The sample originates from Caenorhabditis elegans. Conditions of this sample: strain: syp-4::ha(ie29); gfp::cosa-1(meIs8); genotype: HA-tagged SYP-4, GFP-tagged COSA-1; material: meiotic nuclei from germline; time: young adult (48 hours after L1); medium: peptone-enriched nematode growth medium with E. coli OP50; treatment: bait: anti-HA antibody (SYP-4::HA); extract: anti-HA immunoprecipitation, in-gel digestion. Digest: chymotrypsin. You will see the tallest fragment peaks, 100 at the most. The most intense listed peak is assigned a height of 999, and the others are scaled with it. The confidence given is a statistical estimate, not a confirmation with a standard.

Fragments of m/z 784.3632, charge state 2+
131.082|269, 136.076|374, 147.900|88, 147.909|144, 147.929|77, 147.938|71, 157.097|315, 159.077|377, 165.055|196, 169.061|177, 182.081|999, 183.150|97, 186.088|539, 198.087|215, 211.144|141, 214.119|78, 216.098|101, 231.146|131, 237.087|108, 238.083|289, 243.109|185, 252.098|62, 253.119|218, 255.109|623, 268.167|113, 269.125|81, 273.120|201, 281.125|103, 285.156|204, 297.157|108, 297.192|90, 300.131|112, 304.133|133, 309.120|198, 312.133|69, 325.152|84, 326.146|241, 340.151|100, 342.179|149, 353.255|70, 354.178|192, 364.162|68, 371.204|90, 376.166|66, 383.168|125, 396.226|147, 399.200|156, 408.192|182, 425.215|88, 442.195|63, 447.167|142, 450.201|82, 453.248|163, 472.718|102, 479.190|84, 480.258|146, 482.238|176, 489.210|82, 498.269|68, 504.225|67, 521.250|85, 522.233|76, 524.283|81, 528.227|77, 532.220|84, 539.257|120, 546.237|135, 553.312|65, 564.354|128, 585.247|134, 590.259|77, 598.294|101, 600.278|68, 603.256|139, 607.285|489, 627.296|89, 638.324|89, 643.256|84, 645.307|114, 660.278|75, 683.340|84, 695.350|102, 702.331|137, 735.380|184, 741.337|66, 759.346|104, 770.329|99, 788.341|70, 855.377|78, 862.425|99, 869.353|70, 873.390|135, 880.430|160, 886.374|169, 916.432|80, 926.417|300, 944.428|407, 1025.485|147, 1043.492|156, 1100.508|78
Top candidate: GVGQGVM(ox)GGGGAVGQSAY
Estimated confidence: very high, 99%
Modifications: oxidation on M7; Chemical formula: C64H102N20O24S; Monoisotopic mass: 1566.7097 Da; Precursor error: +1.4 ppm; Bonds covered: 15 of 17; Neutral mass: 1566.712 Da
Peaks accounted for: 182.081: y1 | 253.119: y2 | 340.151: y3 | 157.097: b2 | 214.119: b3 | 342.179: b4 | 399.200: b5 | 498.269: b6 | 645.307: b7 | 702.331: b8 | 759.346: b9 | 873.390: b11 | 944.428: b12 | 1043.492: b13 | 1100.508: b14 | 450.201: y4-H2O | 325.152: b4-NH3 | 480.258: b6-H2O | 627.296: b7-H2O | 638.324: b8-CH4SO | 695.350: b9-CH4SO | 741.337: b9-H2O | 855.377: b11-H2O | 880.430: b12-CH4SO | 926.417: b12-H2O | 1025.485: b13-H2O | 371.204: a5 | 916.432: a12 | 186.088: internal-GGA | 243.109: internal-GQG | 255.109: internal-GQS-H2O | 273.120: internal-GQS | 285.156: internal-VGQ | 304.133: internal-GVM(ox) | 136.076: imm. Y